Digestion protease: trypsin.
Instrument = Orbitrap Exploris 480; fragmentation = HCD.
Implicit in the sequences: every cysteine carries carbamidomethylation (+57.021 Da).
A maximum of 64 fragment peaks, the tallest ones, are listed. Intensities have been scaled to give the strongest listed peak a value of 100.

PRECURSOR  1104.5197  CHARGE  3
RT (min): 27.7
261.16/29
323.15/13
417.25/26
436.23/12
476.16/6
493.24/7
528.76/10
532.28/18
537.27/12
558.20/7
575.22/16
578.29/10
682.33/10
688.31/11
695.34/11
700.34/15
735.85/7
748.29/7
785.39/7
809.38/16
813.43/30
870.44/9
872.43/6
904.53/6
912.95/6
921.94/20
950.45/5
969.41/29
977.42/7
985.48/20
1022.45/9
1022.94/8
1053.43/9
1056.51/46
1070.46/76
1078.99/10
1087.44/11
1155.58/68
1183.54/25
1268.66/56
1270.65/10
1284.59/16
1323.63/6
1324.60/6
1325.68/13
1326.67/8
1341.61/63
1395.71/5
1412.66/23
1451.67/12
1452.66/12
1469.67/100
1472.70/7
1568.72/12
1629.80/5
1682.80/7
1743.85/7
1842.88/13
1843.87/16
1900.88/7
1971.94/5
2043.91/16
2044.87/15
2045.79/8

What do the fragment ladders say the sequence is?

Precursor neutral mass is 3310.537 Da (m/z 1104.5197, charge state 3+).

Take water plus a proton (19.018) as the start and read the y series from the C-terminus:
y2 261.16: +242.14 = a gap, perhaps E + L/I, or K + N
y? 417.25: +156.09 = a gap, perhaps R, or G + V
y? 532.28: +115.03 = D
y? 695.34: +163.06 = Y
y? 809.38: +114.04 = N
y? 969.41: +160.03 = C(+57.02)
y? 1070.46: +101.05 = T
y? 1183.54: +113.08 = L/I
y? 1284.59: +101.05 = T
y? 1341.61: +57.02 = G
y? 1412.66: +71.05 = A
y? 1469.67: +57.01 = G
y? 1568.72: +99.05 = V
Intact peptide (MH+) less the final y ion: 1742.82 = an unassigned stretch

b series (read from the N-terminus; start 1.007, a proton):
b? 323.15: +322.14 = an unassigned stretch
b? 436.23: +113.08 = L/I
b? 537.27: +101.04 = T
b? 700.34: +163.07 = Y
b? 813.43: +113.09 = L/I
b? 870.44: +57.01 = G
b? 985.48: +115.04 = D
b? 1056.51: +71.03 = A
b? 1155.58: +99.07 = V
b? 1268.66: +113.08 = L/I
b? 1325.68: +57.02 = G
b? 1842.88: +517.20 = an unassigned stretch

b 1325.68 plus y 1568.72 differs from the neutral mass plus two protons by 418.15 = an unassigned stretch

Reading, N- to C-terminus: <322.14>LTYLGDAVLG<418.15>VGAGTLTCNYD<156.09><242.14> (unresolved stretches are given as masses). L stands for leucine or isoleucine, which have the same mass.

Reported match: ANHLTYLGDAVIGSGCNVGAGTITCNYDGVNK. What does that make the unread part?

Gap 322.14 -> ANH (322.139)
Gap 418.15 -> SGC(cam)N (418.127)
Gap 156.09 -> GV (156.090)
Gap 242.14 -> NK (242.138)
Calculated mass 3310.535 Da; observed 3310.537 Da.

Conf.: firm, 99%
Explained peaks:
y2 261.16
b3 323.15
y4 417.25
b4 436.23
b9++ 493.24
b10++ 528.76
y5 532.28
b5 537.27
b11++ 578.29
b6-H2O 682.33
y6 695.34
b6 700.34
y7 809.38
b7 813.43
b8 870.44
b18-H2O++ 912.95
b18++ 921.94
b19++ 950.45
y8 969.41
b9 985.48
y20++ 1022.45
y9-NH3 1053.43
b10 1056.51
y9 1070.46
y21++ 1078.99
b11 1155.58
y10 1183.54
b12 1268.66
y11 1284.59
b13 1325.68
y12 1341.61
y13 1412.66
y14-H2O 1451.67
y14-NH3 1452.66
y14 1469.67
y15 1568.72
y16 1682.80
b18 1842.88